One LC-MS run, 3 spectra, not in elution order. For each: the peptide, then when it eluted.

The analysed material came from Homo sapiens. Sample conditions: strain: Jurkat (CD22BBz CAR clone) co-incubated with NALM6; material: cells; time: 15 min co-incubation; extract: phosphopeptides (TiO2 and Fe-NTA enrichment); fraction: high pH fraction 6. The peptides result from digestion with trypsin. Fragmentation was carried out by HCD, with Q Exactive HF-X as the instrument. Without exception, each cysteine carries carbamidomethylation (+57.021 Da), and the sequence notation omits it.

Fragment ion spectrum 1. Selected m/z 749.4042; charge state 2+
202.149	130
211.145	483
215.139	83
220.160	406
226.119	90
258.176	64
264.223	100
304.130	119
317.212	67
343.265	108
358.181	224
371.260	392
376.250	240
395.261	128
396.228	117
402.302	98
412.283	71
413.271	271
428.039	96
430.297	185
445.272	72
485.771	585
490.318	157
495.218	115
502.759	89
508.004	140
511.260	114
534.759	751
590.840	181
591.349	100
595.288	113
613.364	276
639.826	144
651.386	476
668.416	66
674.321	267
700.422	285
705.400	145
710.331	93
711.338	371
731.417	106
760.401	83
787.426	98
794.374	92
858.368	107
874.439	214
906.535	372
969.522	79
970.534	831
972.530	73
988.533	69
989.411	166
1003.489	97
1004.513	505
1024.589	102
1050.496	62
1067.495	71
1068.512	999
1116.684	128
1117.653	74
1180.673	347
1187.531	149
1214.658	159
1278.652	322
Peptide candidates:
1. SK(+4)PIPIM(ox)PAS(ph)PQK(+4) [confident]
Identified fragments: 376.25 = y3 +PQK(+4) | 711.34 = y6 +PAS(ph) | 858.37 = y7 +M(ox) | 1068.51 = y9 +PI | 534.76 = y9(2+) | 1278.65 = y11 +PI | 639.83 = y11(2+) | 220.16 = b2 +SK(+4) | 317.21 = b3 +P | 430.30 = b4 +I | 445.27 = y4-H3PO4 | 613.36 = y6-H3PO4 | 760.40 = y7-H3PO4 | 794.37 = y7-CH4SO | 970.53 = y9-H3PO4 | 1004.51 = y9-CH4SO | 1050.50 = y9-H2O | 485.77 = y9-H3PO4(2+) | 502.76 = y9-CH4SO(2+) | 1180.67 = y11-H3PO4 | 1214.66 = y11-CH4SO | 590.84 = y11-H3PO4(2+) | 202.15 = b2-H2O | 412.28 = b4-H2O | 413.27 = b4-NH3 | 1024.59 = b10-H3PO4 | 402.30 = a4 | 700.42 = parent-H3PO4(2+) | 211.15 = internal PI | 226.12 = internal PQ | 343.27 = internal K(+4)PI | 358.18 = internal PIM(ox)
Eluted at 56.7 min

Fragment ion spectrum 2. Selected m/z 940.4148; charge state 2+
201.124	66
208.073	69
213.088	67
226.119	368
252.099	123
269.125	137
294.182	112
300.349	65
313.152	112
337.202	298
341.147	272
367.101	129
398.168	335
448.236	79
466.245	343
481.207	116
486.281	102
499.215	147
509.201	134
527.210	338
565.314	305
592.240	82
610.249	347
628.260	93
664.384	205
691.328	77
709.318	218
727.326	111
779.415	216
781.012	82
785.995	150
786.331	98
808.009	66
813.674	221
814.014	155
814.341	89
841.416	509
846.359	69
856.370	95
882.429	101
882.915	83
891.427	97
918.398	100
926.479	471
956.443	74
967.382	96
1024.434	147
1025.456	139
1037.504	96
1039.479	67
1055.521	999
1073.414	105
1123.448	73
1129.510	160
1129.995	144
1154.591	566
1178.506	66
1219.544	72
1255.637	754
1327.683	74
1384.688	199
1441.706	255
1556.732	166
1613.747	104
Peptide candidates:
1. S(ph)VGDGETVEFDVVEGEK(+4) [confident]
Identified fragments: 337.20 = y3 +GEK(+4) | 466.25 = y4 +E | 565.31 = y5 +V | 664.38 = y6 +V | 779.42 = y7 +D | 926.48 = y8 +F | 1055.52 = y9 +E | 1154.59 = y10 +V | 1255.64 = y11 +T | 1384.69 = y12 +E | 1441.71 = y13 +G | 1556.73 = y14 +D | 1613.75 = y15 +G | 448.24 = y4-H2O | 1037.50 = y9-H2O | 226.12 = b3-H3PO4 | 341.15 = b4-H3PO4 | 398.17 = b5-H3PO4 | 527.21 = b6-H3PO4 | 628.26 = b7-H3PO4 | 727.33 = b8-H3PO4 | 856.37 = b9-H3PO4 | 891.43 = parent-H3PO4(2+) | 201.12 = internal TV
Eluted at 88.5 min

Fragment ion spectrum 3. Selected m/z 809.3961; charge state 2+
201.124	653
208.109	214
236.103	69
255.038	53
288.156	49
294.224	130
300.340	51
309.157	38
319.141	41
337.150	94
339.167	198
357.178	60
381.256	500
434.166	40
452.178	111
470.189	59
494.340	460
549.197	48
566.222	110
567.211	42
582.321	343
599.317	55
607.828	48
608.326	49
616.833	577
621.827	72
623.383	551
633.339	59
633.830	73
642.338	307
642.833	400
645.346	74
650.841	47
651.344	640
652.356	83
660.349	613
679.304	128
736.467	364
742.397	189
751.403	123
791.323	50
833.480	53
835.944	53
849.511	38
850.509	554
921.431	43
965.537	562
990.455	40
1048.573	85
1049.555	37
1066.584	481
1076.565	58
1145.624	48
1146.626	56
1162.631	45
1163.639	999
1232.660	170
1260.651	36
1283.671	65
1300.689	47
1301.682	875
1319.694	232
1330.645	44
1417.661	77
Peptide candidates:
1. SLSS(ph)PTDNLELSLR(+6) [confident]
Identified fragments: 294.22 = y2 +LR(+6) | 381.26 = y3 +S | 494.34 = y4 +L | 623.38 = y5 +E | 736.47 = y6 +L | 850.51 = y7 +N | 965.54 = y8 +D | 1066.58 = y9 +T | 1163.64 = y10 +P | 582.32 = y10(2+) | 1330.65 = y11 +S(ph) | 1417.66 = y12 +S | 201.12 = b2 +SL | 288.16 = b3 +S | 833.48 = y7-NH3 | 1048.57 = y9-H2O | 1049.56 = y9-NH3 | 1145.62 = y10-H2O | 1232.66 = y11-H3PO4 | 616.83 = y11-H3PO4(2+) | 1319.69 = y12-H3PO4 | 660.35 = y12-H3PO4(2+) | 357.18 = b4-H3PO4 | 255.04 = internal SS(ph) | 1146.63 = y10-H2O iso1
Eluted at 94.7 min